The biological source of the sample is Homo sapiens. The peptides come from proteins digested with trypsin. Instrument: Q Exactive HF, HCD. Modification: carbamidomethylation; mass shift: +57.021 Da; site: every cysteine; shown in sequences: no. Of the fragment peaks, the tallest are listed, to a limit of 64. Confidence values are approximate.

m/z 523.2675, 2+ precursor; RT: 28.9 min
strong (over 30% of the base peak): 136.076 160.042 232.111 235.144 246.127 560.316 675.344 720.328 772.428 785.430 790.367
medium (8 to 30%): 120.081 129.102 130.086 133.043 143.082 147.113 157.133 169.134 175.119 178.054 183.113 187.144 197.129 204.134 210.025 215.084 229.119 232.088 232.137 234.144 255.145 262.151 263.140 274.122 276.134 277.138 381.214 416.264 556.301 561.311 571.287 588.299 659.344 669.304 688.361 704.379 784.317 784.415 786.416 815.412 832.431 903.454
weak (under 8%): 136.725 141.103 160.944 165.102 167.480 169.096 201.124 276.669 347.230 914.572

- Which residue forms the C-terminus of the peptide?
  Arginine, written R.

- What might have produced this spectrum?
  AALDDGSALGR 0.99

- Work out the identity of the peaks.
  - 175.119: y1
- 416.264: y4
- 560.316: y6
- 675.344: y7
- 790.367: y8
- 903.454: y9
- 143.082: b2

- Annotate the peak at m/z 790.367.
  For m/z 790.367, the assignment is y8: the last 8 residues (DDGSALGR), charge 1+.